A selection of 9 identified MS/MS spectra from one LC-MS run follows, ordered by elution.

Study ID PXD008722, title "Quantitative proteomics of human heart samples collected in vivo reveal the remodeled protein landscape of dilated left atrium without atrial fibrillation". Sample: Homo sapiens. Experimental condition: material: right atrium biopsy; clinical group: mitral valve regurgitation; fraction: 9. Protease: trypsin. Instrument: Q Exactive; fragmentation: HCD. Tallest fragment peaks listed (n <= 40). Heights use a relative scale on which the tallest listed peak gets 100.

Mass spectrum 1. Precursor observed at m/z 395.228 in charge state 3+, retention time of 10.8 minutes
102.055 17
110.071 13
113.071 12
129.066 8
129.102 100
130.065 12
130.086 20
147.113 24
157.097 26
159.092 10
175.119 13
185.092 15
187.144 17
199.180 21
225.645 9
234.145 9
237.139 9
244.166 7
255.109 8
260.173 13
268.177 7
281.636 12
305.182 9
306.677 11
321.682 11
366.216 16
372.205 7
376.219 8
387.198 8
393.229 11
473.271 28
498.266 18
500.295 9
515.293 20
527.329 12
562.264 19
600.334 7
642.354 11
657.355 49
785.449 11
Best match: SPTIKPSPAASK
Confidence in the match: 0.99
Calculated mass: 1182.6608 Da | Explained intensity: 53% | Species: Homo sapiens | Neutral mass: 1182.662 Da
Marked peaks: {"129.102": "y1-H2O", "130.086": "y1-NH3", "147.113": "y1", "157.097": "a2", "185.092": "b2", "234.145": "y2", "237.139": "y5++", "305.182": "y3", "366.216": "y11+++", "376.219": "y4", "393.229": "y8++", "473.271": "y5", "500.295": "y10++", "657.355": "y7", "785.449": "y8"}

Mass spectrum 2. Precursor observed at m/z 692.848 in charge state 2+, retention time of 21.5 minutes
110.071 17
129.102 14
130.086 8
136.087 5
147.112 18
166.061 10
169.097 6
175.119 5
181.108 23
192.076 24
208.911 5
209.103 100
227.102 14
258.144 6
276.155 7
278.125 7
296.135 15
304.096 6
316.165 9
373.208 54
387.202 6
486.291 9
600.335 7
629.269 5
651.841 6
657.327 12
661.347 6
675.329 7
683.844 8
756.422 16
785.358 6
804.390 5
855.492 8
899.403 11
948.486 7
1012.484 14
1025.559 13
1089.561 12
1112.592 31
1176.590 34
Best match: AHSSM[Oxidation]VGVNLPQ[Deamidated]K
Confidence in the match: 0.99
Calculated mass: 1383.6817 Da | Explained intensity: 83% | Species: Homo sapiens | Neutral mass: 1383.681 Da
Marked peaks: {"110.071": "Imm-H", "129.102": "y1-H2O", "130.086": "y1-NH3", "147.112": "y1", "181.108": "a2", "209.103": "b2", "227.102": "int(PQ[Deamidated])", "258.144": "y2-H2O", "276.155": "y2", "278.125": "b3-H2O", "296.135": "b3", "373.208": "y3", "486.291": "y4", "600.335": "y5", "629.269": "b6", "657.327": "y12++", "683.844": "p-H2O++", "756.422": "y7", "785.358": "b8", "855.492": "y8", "899.403": "b9", "948.486": "b10-CH4SO", "1012.484": "b10", "1025.559": "y10-CH4SO", "1089.561": "y10", "1112.592": "y11-CH4SO", "1176.590": "y11"}

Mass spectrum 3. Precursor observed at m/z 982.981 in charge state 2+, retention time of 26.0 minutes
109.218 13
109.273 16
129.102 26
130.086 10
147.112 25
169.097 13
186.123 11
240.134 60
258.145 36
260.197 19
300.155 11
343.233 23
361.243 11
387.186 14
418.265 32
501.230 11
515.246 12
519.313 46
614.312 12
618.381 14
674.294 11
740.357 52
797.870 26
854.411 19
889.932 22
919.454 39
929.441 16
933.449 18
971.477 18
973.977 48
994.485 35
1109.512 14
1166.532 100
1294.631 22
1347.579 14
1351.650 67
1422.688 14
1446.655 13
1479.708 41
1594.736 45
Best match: VSAIN[Deamidated]GAGKGDSC[Carbamidomethyl]EVTGTIK
Confidence in the match: 0.99
Calculated mass: 1963.9521 Da | Explained intensity: 90% | Species: Homo sapiens | Neutral mass: 1963.947 Da
Marked peaks: {"129.102": "y1-H2O", "130.086": "y1-NH3", "147.112": "y1", "169.097": "b2-H2O", "186.123": "int(GK)", "240.134": "b3-H2O", "258.145": "b3", "260.197": "y2", "300.155": "int(AIN[Deamidated])", "343.233": "y3-H2O", "361.243": "y3", "387.186": "int(SAIN[Deamidated])", "418.265": "y4", "519.313": "y5", "614.312": "b7", "618.381": "y6", "674.294": "b14++", "740.357": "y15++", "797.870": "y16++", "854.411": "y17++", "889.932": "y18++", "933.449": "y19++", "971.477": "b11", "973.977": "p-H2O++", "994.485": "y9", "1109.512": "y10", "1166.532": "y11", "1294.631": "y12", "1347.579": "b14", "1351.650": "y13", "1422.688": "y14", "1446.655": "b15", "1479.708": "y15", "1594.736": "y16"}

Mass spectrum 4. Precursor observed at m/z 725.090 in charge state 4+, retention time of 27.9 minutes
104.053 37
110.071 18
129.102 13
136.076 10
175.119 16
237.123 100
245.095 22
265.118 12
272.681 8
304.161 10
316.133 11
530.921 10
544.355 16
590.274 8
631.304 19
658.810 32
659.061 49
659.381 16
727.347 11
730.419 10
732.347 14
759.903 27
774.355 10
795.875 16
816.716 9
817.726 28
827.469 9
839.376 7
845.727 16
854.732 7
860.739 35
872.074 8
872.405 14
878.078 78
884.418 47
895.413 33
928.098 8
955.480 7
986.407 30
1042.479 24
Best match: TYPSKIEREDGTPNEHFYTPTEER picked at isotope +1
Confidence in the match: 0.90
Calculated mass: 2895.3311 Da | Explained intensity: 53% | Species: Homo sapiens | Neutral mass: 2896.331 Da (M+1 peak)
Marked peaks: {"110.071": "Imm-H", "136.076": "Imm-Y", "175.119": "y1", "237.123": "a2", "265.118": "b2", "304.161": "y2", "590.274": "y9++", "631.304": "y5", "658.810": "y22++++", "659.061": "y22++++ iso1", "732.347": "y6", "816.716": "y20+++", "839.376": "y14++", "845.727": "y21+++", "878.078": "y22+++", "895.413": "y7", "1042.479": "y8"}

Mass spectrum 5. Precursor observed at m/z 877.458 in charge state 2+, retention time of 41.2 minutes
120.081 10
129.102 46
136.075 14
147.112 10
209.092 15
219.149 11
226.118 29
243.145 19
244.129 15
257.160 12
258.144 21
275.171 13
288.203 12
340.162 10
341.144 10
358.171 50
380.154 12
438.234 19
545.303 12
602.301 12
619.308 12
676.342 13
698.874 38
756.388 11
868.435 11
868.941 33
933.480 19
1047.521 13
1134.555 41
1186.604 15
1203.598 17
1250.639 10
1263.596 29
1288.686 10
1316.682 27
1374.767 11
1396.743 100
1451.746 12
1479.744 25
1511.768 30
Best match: NKDPLNETVVALYQK plus a sodium ion in place of a proton (+21.982 Da), site not determined
Confidence in the match: 0.90
Species: Homo sapiens | Neutral mass: 1752.901 Da
Marked peaks: {"129.102": "y1-H2O", "136.075": "Imm-Y", "147.112": "y1", "226.118": "b2-NH3", "243.145": "b2", "244.129": "int(KD)", "257.160": "y2-H2O", "258.144": "y2-NH3", "275.171": "y2", "340.162": "b3-H2O", "341.144": "b3-NH3", "358.171": "b3", "438.234": "y3", "602.301": "b11++", "698.874": "y12++", "756.388": "y13++", "868.941": "p-NH3++", "1186.604": "y10", "1203.598": "b11", "1288.686": "a12", "1316.682": "b12", "1396.743": "y12", "1451.746": "a13", "1479.744": "b13", "1511.768": "y13"}

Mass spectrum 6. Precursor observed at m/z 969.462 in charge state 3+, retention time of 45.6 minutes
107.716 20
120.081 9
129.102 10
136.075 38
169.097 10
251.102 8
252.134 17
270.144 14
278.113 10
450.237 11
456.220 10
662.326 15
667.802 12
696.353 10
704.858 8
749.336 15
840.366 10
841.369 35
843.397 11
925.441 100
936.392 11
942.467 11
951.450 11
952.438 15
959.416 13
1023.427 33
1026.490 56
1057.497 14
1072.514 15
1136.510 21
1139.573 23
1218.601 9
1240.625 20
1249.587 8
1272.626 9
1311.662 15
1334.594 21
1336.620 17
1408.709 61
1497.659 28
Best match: ADYKHDIVDYNYPATLTPSYQTAMK picked at isotope +1
Confidence in the match: 0.90
Calculated mass: 2904.3640 Da | Explained intensity: 65% | Species: Homo sapiens | Neutral mass: 2905.364 Da (M+1 peak)
Marked peaks: {"129.102": "y1-H2O", "136.075": "Imm-Y", "169.097": "int(PA)", "251.102": "int(SY)", "252.134": "int(PAT-H2O)", "270.144": "int(PAT)", "278.113": "int(YN)", "450.237": "y4", "667.802": "b11++", "704.858": "y13++", "749.336": "b12++", "843.397": "b7", "925.441": "y8", "942.467": "b8", "1026.490": "y9", "1057.497": "b9", "1139.573": "y10", "1240.625": "y11", "1311.662": "y12", "1334.594": "b11", "1408.709": "y13", "1497.659": "b12"}

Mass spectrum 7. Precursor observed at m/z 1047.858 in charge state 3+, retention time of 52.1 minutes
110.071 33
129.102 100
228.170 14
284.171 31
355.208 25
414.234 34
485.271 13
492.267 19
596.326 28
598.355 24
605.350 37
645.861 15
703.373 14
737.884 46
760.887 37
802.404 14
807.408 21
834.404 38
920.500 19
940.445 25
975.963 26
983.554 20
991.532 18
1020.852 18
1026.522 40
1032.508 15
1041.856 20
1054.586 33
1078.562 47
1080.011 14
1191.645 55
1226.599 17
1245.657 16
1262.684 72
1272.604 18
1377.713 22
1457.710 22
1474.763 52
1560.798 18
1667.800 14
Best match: KVADALTNAVAHVDDM[Oxidation]PN[Deamidated]ALSALSDLHAHK
Confidence in the match: 0.99
Calculated mass: 3140.5561 Da | Explained intensity: 95% | Species: Homo sapiens | Neutral mass: 3140.552 Da
Marked peaks: {"110.071": "Imm-H", "129.102": "y1-H2O", "228.170": "b2", "284.171": "y2", "355.208": "y3", "414.234": "b4", "485.271": "b5", "492.267": "y4", "596.326": "b12++", "598.355": "b6", "605.350": "y5", "645.861": "b13++", "703.373": "b14++", "737.884": "y14++", "760.887": "b15++", "802.404": "y15-H2O++", "807.408": "y7", "834.404": "b16++", "920.500": "y8", "940.445": "b18++", "975.963": "b19++", "983.554": "b10", "991.532": "y9", "1026.522": "p-CH4SO+++", "1032.508": "b20++", "1041.856": "p-H2O+++", "1054.586": "b11", "1078.562": "y10", "1080.011": "y20++", "1191.645": "b12", "1245.657": "y12-NH3", "1262.684": "y12", "1272.604": "y24++", "1377.713": "y13", "1457.710": "y28++", "1474.763": "y14", "1667.800": "b16"}

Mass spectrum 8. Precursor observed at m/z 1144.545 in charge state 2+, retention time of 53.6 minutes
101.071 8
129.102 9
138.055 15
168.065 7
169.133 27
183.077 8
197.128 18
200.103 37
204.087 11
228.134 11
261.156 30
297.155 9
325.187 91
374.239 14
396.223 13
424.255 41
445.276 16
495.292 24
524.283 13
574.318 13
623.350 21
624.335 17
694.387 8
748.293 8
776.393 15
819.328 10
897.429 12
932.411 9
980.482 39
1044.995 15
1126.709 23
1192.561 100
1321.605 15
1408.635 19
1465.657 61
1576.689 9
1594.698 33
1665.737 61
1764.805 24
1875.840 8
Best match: AQPVQVAEGSEPDGFW[Oxidation]EALGGK
Confidence in the match: 0.90
Calculated mass: 2287.0757 Da | Explained intensity: 90% | Species: Homo sapiens | Neutral mass: 2287.075 Da
Marked peaks: {"101.071": "Imm-Q", "129.102": "y1-H2O", "169.133": "int(PV-CO)", "183.077": "b2-NH3", "197.128": "int(PV)", "200.103": "b2", "228.134": "int(VQ)", "261.156": "y3", "297.155": "b3", "325.187": "int(QPV)", "374.239": "y4", "396.223": "b4", "424.255": "int(PVQV)", "445.276": "y5", "495.292": "int(PVQVA)", "524.283": "b5", "574.318": "y6", "623.350": "b6", "624.335": "int(PVQVAE)", "694.387": "b7", "748.293": "int(PDGFW[Oxidation]E)", "776.393": "y7", "980.482": "y9", "1044.995": "y20++", "1192.561": "y11", "1321.605": "y12", "1408.635": "y13", "1465.657": "y14", "1576.689": "y15-H2O", "1594.698": "y15", "1665.737": "y16", "1764.805": "y17", "1875.840": "y18-NH3"}

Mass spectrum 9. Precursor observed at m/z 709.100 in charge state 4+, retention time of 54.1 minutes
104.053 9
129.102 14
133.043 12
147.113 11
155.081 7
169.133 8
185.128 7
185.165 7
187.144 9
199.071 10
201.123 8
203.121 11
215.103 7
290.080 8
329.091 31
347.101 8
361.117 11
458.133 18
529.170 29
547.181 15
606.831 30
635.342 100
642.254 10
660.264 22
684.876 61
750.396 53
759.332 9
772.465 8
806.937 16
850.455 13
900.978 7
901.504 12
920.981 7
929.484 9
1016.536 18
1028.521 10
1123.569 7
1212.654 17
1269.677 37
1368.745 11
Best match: EGC[Carbamidomethyl]EAIVDTGTSLMVGPVDEVRELQK picked at isotope +1
Confidence in the match: 0.99
Calculated mass: 2831.3681 Da | Explained intensity: 93% | Species: Homo sapiens | Neutral mass: 2832.371 Da (M+1 peak)
Marked peaks: {"104.053": "Imm-M", "129.102": "y1-H2O", "133.043": "Imm-C(cam)", "147.113": "y1", "155.081": "int(GP)", "185.128": "int(AI)", "201.123": "int(SL)", "215.103": "int(VD)", "290.080": "int(C[Carbamidomethyl]E)", "329.091": "b3-H2O", "347.101": "b3", "361.117": "int(C[Carbamidomethyl]EA)", "458.133": "b4-H2O", "529.170": "b5-H2O", "547.181": "b5", "606.831": "y10++", "635.342": "y11++", "642.254": "b6-H2O", "660.264": "b6", "684.876": "y12++", "750.396": "y13++", "759.332": "b7", "772.465": "y6", "806.937": "y14++", "850.455": "y15++", "900.978": "y16++", "901.504": "y7", "920.981": "y17-NH3++", "929.484": "y17++", "1016.536": "y8", "1028.521": "y19-H2O++", "1212.654": "y10", "1269.677": "y11", "1368.745": "y12"}